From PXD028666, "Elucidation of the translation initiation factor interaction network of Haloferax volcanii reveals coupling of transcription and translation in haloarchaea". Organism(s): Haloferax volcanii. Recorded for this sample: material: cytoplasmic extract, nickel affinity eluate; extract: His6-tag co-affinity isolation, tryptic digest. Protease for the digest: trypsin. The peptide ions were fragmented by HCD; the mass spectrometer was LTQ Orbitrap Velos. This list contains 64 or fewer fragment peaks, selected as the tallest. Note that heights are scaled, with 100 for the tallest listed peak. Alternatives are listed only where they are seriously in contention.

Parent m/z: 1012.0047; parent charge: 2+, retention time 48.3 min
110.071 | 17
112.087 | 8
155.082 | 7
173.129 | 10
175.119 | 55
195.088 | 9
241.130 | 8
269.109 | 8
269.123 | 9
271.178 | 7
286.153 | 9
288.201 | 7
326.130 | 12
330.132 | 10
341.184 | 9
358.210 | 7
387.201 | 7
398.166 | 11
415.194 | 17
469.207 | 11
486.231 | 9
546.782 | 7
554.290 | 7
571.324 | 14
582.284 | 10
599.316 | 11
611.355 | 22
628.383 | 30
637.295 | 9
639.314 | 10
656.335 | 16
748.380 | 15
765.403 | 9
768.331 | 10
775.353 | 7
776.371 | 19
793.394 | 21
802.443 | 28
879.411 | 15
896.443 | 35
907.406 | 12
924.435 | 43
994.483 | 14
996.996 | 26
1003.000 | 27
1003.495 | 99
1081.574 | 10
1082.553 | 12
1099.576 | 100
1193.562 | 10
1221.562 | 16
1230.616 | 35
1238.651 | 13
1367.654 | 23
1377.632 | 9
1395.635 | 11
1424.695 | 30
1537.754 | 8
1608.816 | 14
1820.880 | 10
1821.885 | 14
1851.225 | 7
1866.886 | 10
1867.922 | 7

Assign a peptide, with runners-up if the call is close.
REEAIGHMPAESSPGVSIR (secure, 99%)

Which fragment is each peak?
y11 = 1099.576 | p-NH3 2+ = 1003.495 | y1 = 175.119 | b8 = 924.435 | a8 = 896.443 | y12 = 1230.616 | y14 = 1424.695 | y6 = 628.383 | y8 = 802.443 | p-H2O 2+ = 1003.000 | y6-NH3 = 611.355 | b7 = 793.394 | b7-NH3 = 776.371 | H immonium = 110.071 | b3 = 415.194 | b11 = 1221.562 | b6 = 656.335 | y16 = 1608.816 | a5 = 571.324 | int GHM = 326.130 | b8-NH3 = 907.406 | y11-NH3 = 1082.553 | b3-NH3 = 398.166 | b5 = 599.316 | b4-NH3 = 469.207 | b13 = 1395.635 | y18 = 1866.886 | y11-H2O = 1081.574 | int EEA = 330.132 | b6-NH3 = 639.314 | b5-NH3 = 582.284 | b2 = 286.153 | int GH = 195.088 | b4 = 486.231 | int SPGV = 341.184 | b13-H2O = 1377.632 | b2-NH3 = 269.123 | a7 = 765.403 | int HM = 269.109 | R-NH3 immonium = 112.087 | y3-NH3 = 358.210 | a3 = 387.201 | b15 2+ = 775.353 | y2 = 288.201 | int PG = 155.082 | y2-NH3 = 271.178

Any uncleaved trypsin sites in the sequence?
1: after R1.

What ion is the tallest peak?
The peak at m/z 1099.576 comes from y11, that is, the last 11 residues (PAESSPGVSIR), charge 1+.